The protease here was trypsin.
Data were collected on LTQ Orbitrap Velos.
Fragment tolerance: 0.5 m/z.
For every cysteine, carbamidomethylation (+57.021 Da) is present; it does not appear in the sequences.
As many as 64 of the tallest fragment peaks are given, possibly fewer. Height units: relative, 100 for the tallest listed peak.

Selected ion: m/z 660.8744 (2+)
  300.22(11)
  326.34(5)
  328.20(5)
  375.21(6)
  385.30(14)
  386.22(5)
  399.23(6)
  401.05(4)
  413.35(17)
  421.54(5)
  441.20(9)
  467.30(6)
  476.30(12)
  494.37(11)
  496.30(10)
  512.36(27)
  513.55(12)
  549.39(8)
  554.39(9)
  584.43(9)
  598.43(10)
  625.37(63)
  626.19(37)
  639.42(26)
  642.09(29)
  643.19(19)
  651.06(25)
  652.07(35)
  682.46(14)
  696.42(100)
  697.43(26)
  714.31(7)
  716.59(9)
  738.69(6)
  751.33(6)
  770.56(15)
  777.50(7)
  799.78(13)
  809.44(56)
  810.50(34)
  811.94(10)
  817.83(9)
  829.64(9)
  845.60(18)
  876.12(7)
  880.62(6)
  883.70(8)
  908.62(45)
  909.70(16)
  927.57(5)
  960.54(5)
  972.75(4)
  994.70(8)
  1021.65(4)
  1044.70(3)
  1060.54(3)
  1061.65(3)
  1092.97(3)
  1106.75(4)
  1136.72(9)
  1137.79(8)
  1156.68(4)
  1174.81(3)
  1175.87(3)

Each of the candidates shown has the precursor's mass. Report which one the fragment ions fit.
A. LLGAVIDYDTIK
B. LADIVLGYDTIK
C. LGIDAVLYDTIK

Answer B: LADIVLGYDTIK. Matched b and y fragment ions: 7 for A, 16 for B and 8 for C.

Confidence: almost certain, 99%
Identified fragments: y(6) 696.42, b(6) 625.37, y(7) 809.44, y(8) 908.62, parent-H2O²⁺ 652.07, y(7) 13C 810.50, b(5) 512.36, y(6) 13C 697.43, y(5) 639.42, b(8) 845.60, b(4) 413.35, y(8) 13C 909.70, b(7) 682.46, a(4) 385.30, b(5) 13C 513.55, y(4) 476.30, b(3) 300.22, b(5)-H2O 494.37, y(10) 1136.72, y(10) 13C 1137.79, b(9) 960.54, y(9) 1021.65, b(11)-H2O 1156.68, b(10) 1061.65, b(11) 1174.81